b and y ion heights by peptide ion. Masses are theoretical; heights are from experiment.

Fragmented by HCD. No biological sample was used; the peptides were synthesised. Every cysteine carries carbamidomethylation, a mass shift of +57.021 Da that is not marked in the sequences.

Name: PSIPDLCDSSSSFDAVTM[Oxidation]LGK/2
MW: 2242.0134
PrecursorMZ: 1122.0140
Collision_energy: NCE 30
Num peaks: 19
147.113 9 y1
185.092 66 b2
204.134 22 y2
298.176 29 b3
317.218 20 y3
464.254 23 y4
510.256 20 b5
565.301 44 y5
735.407 27 y7
850.434 8 y8
973.430 100 y18²⁺
997.502 7 y9
1029.972 11 y19²⁺
1084.534 23 y10
1171.566 9 y11
1258.598 19 y12
1345.630 10 y13
1460.657 10 y14
1620.688 20 y15

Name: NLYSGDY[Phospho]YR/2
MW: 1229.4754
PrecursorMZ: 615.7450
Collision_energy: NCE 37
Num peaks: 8
175.119 49 y1
228.134 26 b2
391.198 16 b3
581.212 69 y3
696.239 13 y4
753.260 52 y5
840.292 100 y6
1003.356 84 y7

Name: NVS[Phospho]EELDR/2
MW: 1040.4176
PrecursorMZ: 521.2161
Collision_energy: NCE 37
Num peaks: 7
175.119 100 y1
214.119 22 b2
290.146 25 y2
403.230 53 y3
532.273 64 y4
661.315 42 y5
828.313 9 y6

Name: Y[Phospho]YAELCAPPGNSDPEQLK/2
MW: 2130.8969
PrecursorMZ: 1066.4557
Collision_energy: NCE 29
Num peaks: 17
147.113 2 y1
260.197 2 y2
407.100 15 b2
478.137 11 b3
591.293 10 y11²⁺
607.180 13 b4
614.351 29 y5
720.264 10 b5
816.410 2 y7
880.295 6 b6
951.332 14 b7
987.474 7 y9
1084.527 12 y10
1181.580 100 y11
1252.617 23 y12
1412.647 12 y13
1525.732 8 y14

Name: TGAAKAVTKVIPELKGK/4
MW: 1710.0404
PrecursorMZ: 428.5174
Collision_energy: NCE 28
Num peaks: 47
147.113 8 y1
159.076 57 b2
166.618 2 y3²⁺
204.134 28 y2
223.160 88 y4²⁺
230.114 20 b3
250.645 1 b6²⁺
300.179 2 b7²⁺
301.151 8 b4
332.229 36 y3
336.208 100 y6²⁺
337.890 5 y9³⁺
347.554 3 b11³⁺
371.573 9 y10³⁺
379.905 5 b12³⁺
392.750 14 y7²⁺
404.596 2 y11³⁺
414.751 6 b9²⁺
422.919 2 b13³⁺
445.313 32 y4
464.285 15 b10²⁺
470.973 13 y13³⁺
494.652 21 y14³⁺
500.283 9 b6
503.312 2 b15³⁺
506.332 9 y9²⁺
518.331 34 y15³⁺
520.827 14 b11²⁺
522.319 3 b16³⁺
537.338 63 y16³⁺
556.856 10 y10²⁺
569.353 3 b12²⁺
574.356 13 y5
599.351 15 b7
606.390 5 y11²⁺
633.874 13 b13²⁺
641.908 16 y12²⁺
671.409 100 y6
690.417 1 b14²⁺
700.399 5 b8
705.956 3 y13²⁺
741.474 3 y14²⁺
784.493 12 y7
828.494 3 b9
883.561 7 y8
927.562 2 b10
1040.646 1 b11

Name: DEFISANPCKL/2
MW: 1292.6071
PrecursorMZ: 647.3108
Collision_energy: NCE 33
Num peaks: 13
132.102 3 y1
245.077 100 b2
260.197 15 y2
392.145 44 b3
420.228 6 y3
505.229 3 b4
517.280 48 y4
592.261 1 b5
631.323 9 y5
702.360 8 y6
789.392 47 y7
902.476 16 y8
1049.545 7 y9

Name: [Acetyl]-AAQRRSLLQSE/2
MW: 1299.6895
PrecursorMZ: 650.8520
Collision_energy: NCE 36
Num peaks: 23
148.060 72 y1
185.092 23 b2
235.092 100 y2
313.151 3 b3
313.180 23 b5²⁺
356.696 25 b6²⁺
363.151 19 y3
413.238 19 b7²⁺
469.252 15 b4
469.780 21 b8²⁺
476.235 4 y4
494.780 7 y8²⁺
533.809 42 b9²⁺
558.810 5 y9²⁺
577.325 30 b10²⁺
589.319 1 y5
594.328 8 y10²⁺
625.353 8 b5
712.385 3 b6
825.469 6 b7
832.452 14 y7
938.553 7 b8
988.553 2 y8

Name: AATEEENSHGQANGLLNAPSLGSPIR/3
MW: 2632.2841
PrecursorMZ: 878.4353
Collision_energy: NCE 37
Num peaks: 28
143.081 8 b2
175.119 11 y1
244.129 6 b3
373.172 2 b4
385.256 8 y3
413.743 8 y8²⁺
472.288 8 y4
502.214 2 b5
529.309 20 y5
577.739 2 b11²⁺
613.258 2 b12²⁺
631.257 2 b6
642.393 11 y6
670.279 1 b13²⁺
698.790 6 b14²⁺
729.425 19 y7
826.478 100 y8
897.515 21 y9
969.391 3 b9
1011.558 42 y10
1026.412 3 b10
1124.642 19 y11
1154.471 7 b11
1225.508 4 b12
1339.551 2 b13
1396.572 5 b14
1408.791 2 y14
1509.656 2 b15

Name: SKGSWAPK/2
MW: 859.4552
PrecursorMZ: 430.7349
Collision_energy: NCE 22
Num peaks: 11
147.113 8 y1
216.134 25 b2
244.166 19 y2
273.156 2 b3
315.203 2 y3
387.219 13 y7²⁺
501.282 2 y4
588.314 4 y5
617.304 10 b6
645.336 100 y6
714.357 3 b7

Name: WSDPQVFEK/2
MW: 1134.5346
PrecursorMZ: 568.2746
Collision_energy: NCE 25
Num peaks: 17
147.113 17 y1
274.119 41 b2
276.155 17 y2
374.205 33 y6²⁺
389.146 22 b3
423.224 49 y3
431.719 7 y7²⁺
486.198 4 b4
522.292 18 y4
614.257 2 b5
650.351 5 y5
713.325 6 b6
747.404 100 y6
860.394 2 b7
862.430 68 y7
949.463 60 y8
989.436 3 b8

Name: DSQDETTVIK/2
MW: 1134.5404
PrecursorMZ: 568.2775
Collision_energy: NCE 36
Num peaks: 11
147.113 76 y1
203.066 35 b2
260.197 90 y2
331.125 12 b3
359.265 30 y3
446.152 7 b4
460.313 36 y4
561.361 46 y5
690.403 39 y6
805.430 100 y7
933.489 13 y8

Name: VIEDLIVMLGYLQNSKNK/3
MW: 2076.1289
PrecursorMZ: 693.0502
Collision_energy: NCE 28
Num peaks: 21
213.160 34 b2
261.156 7 y2
342.202 7 b3
457.229 7 b4
526.280 3 y9²⁺
570.313 10 b5
582.822 3 y10²⁺
648.342 10 y11²⁺
697.877 28 y12²⁺
718.384 7 y6
754.419 17 y13²⁺
810.961 10 y14²⁺
831.468 7 y7
868.474 24 y15²⁺
932.995 100 y16²⁺
989.538 14 y17²⁺
994.532 3 y8
1051.553 21 y9
1164.637 7 y10
1295.678 7 y11
1394.746 7 y12